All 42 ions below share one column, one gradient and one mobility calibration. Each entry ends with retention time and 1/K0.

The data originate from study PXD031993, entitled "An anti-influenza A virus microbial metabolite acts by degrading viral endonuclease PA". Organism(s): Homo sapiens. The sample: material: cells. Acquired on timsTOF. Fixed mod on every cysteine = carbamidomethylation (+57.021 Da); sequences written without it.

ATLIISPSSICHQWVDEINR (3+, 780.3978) RT 70.0 min; 1/K0 = 0.938
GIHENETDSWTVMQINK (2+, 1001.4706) RT 42.5 min; 1/K0 = 1.173
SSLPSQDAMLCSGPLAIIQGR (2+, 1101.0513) RT 77.3 min; 1/K0 = 1.239
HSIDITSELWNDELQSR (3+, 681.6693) RT 59.7 min; 1/K0 = 0.877
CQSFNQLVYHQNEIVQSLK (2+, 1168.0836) RT 54.5 min; 1/K0 = 1.278
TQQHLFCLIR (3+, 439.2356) RT 42.0 min; 1/K0 = 0.775
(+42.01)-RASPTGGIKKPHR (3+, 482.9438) RT 6.3 min; 1/K0 = 0.778
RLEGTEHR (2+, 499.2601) RT 1.9 min; 1/K0 = 0.836
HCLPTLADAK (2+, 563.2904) RT 21.1 min; 1/K0 = 0.920
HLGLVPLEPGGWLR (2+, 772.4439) RT 69.7 min; 1/K0 = 1.064
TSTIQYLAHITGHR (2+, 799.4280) RT 39.4 min; 1/K0 = 1.110
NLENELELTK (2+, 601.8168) RT 41.1 min; 1/K0 = 0.943
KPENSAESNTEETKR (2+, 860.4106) RT 6.3 min; 1/K0 = 1.075
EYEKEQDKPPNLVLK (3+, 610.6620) RT 23.3 min; 1/K0 = 0.912
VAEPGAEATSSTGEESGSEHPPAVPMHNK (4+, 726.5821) RT 20.1 min; 1/K0 = 0.941
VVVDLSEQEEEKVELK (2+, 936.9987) RT 39.8 min; 1/K0 = 1.219
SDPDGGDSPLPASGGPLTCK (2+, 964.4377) RT 36.8 min; 1/K0 = 1.127
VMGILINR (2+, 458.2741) RT 42.8 min; 1/K0 = 0.823
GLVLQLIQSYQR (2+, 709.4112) RT 70.7 min; 1/K0 = 0.999
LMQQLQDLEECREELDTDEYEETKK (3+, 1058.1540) RT 51.6 min; 1/K0 = 1.114
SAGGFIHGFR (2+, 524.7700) RT 29.0 min; 1/K0 = 0.887
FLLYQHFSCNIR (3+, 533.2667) RT 49.1 min; 1/K0 = 0.859
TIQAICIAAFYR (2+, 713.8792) RT 67.5 min; 1/K0 = 1.007
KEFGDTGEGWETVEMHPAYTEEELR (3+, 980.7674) RT 49.9 min; 1/K0 = 1.037
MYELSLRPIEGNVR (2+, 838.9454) RT 50.2 min; 1/K0 = 1.134
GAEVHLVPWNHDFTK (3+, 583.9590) RT 42.7 min; 1/K0 = 0.852
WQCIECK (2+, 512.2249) RT 17.5 min; 1/K0 = 0.850
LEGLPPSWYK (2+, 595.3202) RT 51.7 min; 1/K0 = 0.906
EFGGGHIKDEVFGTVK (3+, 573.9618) RT 36.4 min; 1/K0 = 0.858
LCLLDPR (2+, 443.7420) RT 40.2 min; 1/K0 = 0.837
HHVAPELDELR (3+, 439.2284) RT 21.6 min; 1/K0 = 0.777
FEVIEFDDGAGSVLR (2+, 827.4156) RT 68.8 min; 1/K0 = 1.057
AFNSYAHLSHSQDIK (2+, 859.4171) RT 19.3 min; 1/K0 = 1.189
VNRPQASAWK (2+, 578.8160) RT 10.3 min; 1/K0 = 0.899
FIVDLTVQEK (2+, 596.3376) RT 54.3 min; 1/K0 = 0.937
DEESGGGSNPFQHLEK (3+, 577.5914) RT 30.5 min; 1/K0 = 0.787
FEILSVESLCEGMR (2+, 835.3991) RT 73.8 min; 1/K0 = 1.084
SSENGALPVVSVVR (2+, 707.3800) RT 49.8 min; 1/K0 = 0.996
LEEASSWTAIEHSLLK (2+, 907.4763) RT 66.3 min; 1/K0 = 1.190
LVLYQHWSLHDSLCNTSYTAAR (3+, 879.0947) RT 52.4 min; 1/K0 = 1.041
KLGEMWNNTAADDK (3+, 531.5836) RT 24.5 min; 1/K0 = 0.775
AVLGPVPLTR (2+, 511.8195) RT 44.1 min; 1/K0 = 0.857